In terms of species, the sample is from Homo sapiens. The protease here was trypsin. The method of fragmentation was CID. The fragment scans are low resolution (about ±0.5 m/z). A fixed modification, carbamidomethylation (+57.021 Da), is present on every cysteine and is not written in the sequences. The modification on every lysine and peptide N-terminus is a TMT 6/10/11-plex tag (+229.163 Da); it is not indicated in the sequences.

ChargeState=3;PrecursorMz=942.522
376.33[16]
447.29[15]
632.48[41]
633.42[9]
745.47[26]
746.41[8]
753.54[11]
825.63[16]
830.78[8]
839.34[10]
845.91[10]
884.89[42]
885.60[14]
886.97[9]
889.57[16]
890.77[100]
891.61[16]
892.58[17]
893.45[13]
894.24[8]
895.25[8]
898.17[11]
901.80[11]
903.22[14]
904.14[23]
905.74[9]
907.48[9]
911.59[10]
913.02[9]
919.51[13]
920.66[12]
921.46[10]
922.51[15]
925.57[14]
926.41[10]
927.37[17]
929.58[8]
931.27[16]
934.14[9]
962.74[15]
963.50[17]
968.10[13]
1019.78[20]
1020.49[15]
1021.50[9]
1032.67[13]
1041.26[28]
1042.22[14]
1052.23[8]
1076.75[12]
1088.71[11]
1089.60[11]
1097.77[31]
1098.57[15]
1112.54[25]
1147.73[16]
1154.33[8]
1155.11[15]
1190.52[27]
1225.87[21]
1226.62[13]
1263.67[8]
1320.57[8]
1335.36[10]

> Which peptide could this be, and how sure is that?
RLGEHNIDVLEGNEQFINAAK
Estimated confidence: 90%

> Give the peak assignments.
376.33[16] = y1
447.29[15] = y2
632.48[41] = n/a
633.42[9] = n/a
745.47[26] = y5
746.41[8] = y5 iso1
753.54[11] = b11++
825.63[16] = n/a
830.78[8] = n/a
839.34[10] = n/a
845.91[10] = n/a
884.89[42] = n/a
885.60[14] = n/a
886.97[9] = n/a
889.57[16] = n/a
890.77[100] = n/a
891.61[16] = n/a
892.58[17] = y6
893.45[13] = n/a
894.24[8] = n/a
895.25[8] = b14-NH3++
898.17[11] = n/a
901.80[11] = n/a
903.22[14] = n/a
904.14[23] = n/a
905.74[9] = n/a
907.48[9] = n/a
911.59[10] = n/a
913.02[9] = n/a
919.51[13] = b6-NH3
920.66[12] = n/a
921.46[10] = n/a
922.51[15] = n/a
925.57[14] = n/a
926.41[10] = n/a
927.37[17] = n/a
929.58[8] = n/a
931.27[16] = n/a
934.14[9] = n/a
962.74[15] = n/a
963.50[17] = n/a
968.10[13] = n/a
1019.78[20] = n/a
1020.49[15] = y7
1021.50[9] = y7 iso1
1032.67[13] = n/a
1041.26[28] = b16++
1042.22[14] = n/a
1052.23[8] = n/a
1076.75[12] = n/a
1088.71[11] = b17-H2O++
1089.60[11] = n/a
1097.77[31] = b17++
1098.57[15] = n/a
1112.54[25] = n/a
1147.73[16] = n/a
1154.33[8] = n/a
1155.11[15] = n/a
1190.52[27] = n/a
1225.87[21] = b20++
1226.62[13] = n/a
1263.67[8] = y9 or b9
1320.57[8] = y10
1335.36[10] = n/a